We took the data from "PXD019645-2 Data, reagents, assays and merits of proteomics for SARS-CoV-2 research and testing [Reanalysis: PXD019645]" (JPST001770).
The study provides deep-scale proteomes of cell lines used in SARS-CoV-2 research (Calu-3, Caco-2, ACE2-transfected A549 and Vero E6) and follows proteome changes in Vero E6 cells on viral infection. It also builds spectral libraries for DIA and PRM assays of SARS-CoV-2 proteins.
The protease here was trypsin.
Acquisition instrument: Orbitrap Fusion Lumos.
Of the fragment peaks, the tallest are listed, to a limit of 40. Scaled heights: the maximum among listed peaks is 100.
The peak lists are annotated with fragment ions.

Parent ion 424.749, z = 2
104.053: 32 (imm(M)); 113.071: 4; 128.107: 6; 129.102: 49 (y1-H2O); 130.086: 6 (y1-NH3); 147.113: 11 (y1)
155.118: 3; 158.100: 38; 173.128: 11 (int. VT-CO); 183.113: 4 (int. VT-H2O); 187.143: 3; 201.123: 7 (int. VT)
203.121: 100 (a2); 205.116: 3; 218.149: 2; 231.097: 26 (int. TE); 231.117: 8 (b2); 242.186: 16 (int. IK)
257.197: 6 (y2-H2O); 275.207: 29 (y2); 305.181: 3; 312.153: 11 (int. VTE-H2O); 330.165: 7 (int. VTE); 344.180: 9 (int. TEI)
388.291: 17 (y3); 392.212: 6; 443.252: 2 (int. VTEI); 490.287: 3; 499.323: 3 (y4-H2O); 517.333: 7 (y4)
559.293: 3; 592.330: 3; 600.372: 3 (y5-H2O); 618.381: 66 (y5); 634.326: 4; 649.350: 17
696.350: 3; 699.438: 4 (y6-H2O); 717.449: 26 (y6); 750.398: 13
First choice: MVTEIKK
Match probability: 99%
Monoisotopic mass: 847.4837 Da | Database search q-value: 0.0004 | Residues whose order the peaks leave open: none